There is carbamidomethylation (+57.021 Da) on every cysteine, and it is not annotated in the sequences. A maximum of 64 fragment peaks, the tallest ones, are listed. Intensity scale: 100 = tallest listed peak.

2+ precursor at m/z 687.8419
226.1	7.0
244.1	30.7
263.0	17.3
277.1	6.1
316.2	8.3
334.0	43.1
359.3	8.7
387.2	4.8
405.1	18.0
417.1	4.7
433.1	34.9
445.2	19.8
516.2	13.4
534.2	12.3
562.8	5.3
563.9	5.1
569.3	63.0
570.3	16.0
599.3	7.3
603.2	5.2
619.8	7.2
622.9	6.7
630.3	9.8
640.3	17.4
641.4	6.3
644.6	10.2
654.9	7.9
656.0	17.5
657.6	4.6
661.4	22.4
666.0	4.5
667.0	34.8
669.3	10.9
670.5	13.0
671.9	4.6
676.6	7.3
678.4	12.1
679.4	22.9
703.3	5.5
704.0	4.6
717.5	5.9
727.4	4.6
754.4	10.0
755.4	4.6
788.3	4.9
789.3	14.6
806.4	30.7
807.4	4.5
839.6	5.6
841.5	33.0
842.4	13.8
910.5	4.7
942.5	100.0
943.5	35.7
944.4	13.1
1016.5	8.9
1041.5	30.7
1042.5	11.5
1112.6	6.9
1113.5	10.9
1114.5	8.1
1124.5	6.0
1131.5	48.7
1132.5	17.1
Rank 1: M[Oxidation]DAVTSNAPIDPK (very high)
Chemical formula: C57H95N15O22S | Monoisotopic mass: 1373.6497 Da | Precursor mass error: +14.2 ppm | Intensity explained: 69% | Bonds covered: 9 of 12 | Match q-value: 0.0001 | Observed mass: 1373.669 Da
Fragment assignments:
244.1 y2
359.3 y3
569.3 y5
640.3 y6
754.4 y7
841.5 y8
942.5 y9
1041.5 y10
1112.6 y11
263.0 b2
334.0 b3
433.1 b4
534.2 b5
806.4 b8
1016.5 b10
1131.5 b11
226.1 y2-H2O
516.2 b5-H2O
603.2 b6-H2O
788.3 b8-H2O
789.3 b8-NH3
1113.5 b11-H2O
405.1 a4
570.3 y5 M+1
641.4 y6 M+1
755.4 y7 M+1
807.4 b8 M+1
842.4 y8 M+1
943.5 y9 M+1
1042.5 y10 M+1
1114.5 b11-H2O M+1
1132.5 b11 M+1

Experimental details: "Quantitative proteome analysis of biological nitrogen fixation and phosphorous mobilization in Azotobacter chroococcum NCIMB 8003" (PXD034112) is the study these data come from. Conditions of this sample: organism: Azotobacter chroococcum; strain: NCIMB 8003; material: cells. The protein sample was treated with trypsin for digestion. Instrument: Orbitrap Fusion (fragmentation by CID). The fragment scans are low resolution (about ±0.5 m/z).